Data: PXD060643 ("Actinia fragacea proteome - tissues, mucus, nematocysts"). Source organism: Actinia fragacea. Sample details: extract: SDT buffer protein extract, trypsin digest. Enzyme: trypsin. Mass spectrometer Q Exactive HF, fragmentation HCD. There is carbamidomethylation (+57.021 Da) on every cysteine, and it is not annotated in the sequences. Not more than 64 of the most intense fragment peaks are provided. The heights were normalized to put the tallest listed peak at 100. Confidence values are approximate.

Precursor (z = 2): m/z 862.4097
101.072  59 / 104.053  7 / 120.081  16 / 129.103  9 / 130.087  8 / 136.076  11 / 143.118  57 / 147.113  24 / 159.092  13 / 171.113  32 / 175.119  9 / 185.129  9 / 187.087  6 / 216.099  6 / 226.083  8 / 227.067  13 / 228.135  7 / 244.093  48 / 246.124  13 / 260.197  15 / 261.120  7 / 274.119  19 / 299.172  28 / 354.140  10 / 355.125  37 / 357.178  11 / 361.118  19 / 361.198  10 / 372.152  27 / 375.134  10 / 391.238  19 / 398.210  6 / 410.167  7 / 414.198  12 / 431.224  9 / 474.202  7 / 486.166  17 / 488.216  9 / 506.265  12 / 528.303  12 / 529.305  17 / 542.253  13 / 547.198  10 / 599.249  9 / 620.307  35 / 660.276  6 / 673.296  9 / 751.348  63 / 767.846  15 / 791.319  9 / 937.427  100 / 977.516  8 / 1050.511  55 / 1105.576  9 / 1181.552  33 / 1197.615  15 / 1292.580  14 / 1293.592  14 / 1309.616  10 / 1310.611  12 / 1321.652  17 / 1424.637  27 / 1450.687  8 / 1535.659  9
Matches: {"SWESEQENLFIWR": "fairly confident, 90%"}
Mods: none | Calculated monoisotopic mass: 1722.8002 Da | Mass error: +2.7 ppm | Cleavages seen: 6 of 12 | Protein: Uncharacterized protein LOC116305325 (LOC116305325, A0A6P8IVQ3) | Location: 309-321 | Neutral mass: 1722.805 Da | Order taken from the database: S1-W2, S4-E5, E7-I11
Assignments: 101.072 is imm(Q); 120.081 is imm(F); 159.092 is imm(W); 175.119 is y1; 246.124 is a2; 274.119 is b2; 361.198 is y2; 977.516 is y7; 1105.576 is y8; 1321.652 is y10; 1450.687 is y11